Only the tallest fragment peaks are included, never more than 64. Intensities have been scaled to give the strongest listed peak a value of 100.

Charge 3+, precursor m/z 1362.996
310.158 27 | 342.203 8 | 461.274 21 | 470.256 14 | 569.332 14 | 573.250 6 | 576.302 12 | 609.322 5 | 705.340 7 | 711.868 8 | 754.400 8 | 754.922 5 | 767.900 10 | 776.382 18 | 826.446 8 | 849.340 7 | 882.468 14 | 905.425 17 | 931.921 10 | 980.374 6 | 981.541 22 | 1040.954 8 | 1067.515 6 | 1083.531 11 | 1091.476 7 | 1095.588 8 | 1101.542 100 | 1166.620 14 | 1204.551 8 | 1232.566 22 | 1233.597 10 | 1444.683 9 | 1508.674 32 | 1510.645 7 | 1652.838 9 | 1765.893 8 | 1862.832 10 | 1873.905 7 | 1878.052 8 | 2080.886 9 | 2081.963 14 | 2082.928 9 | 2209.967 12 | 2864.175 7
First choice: IEVQVGQQVNAGDTLVILESMK[+226.0776]M[+15.9949]EMPVEAEDGGTVK 80%; IEVQVGQQVNAGDTLVILESMK[+226.0776]MEM[+15.9949]PVEAEDGGTVK 5%
The fragments leave the site open.
Species: Myxococcus xanthus; Measured neutral mass: 4085.966 Da
Fragment annotation (best match):
461.274 y5
576.302 y6
705.340 y7
776.382 y8
905.425 y9
1101.542 y11
1232.566 y12
1508.674 y14
1862.832 y15
931.921 y15²⁺
2080.886 y17
1040.954 y17²⁺
2209.967 y18
342.203 b3
470.256 b4
569.332 b5
754.400 b7
882.468 b8
981.541 b9
1095.588 b10
1166.620 b11
1878.052 b18
1083.531 y11-H2O
609.322 b6-NH3
573.250 int. SMK[+226.0776]

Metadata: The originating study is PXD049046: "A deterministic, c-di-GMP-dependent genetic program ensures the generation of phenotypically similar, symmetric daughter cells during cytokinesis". The sample is from Myxococcus xanthus. Sample conditions: material: cells; treatment: biotin 100 µM and cephalexin 35 µg/ml; time: 4 h; medium: 1% CTT liquid medium; extract: streptavidin enrichment of biotinylated proteins, on-bead tryptic digest. Protein cleavage by trypsin. Instrument: Orbitrap Exploris 480, HCD.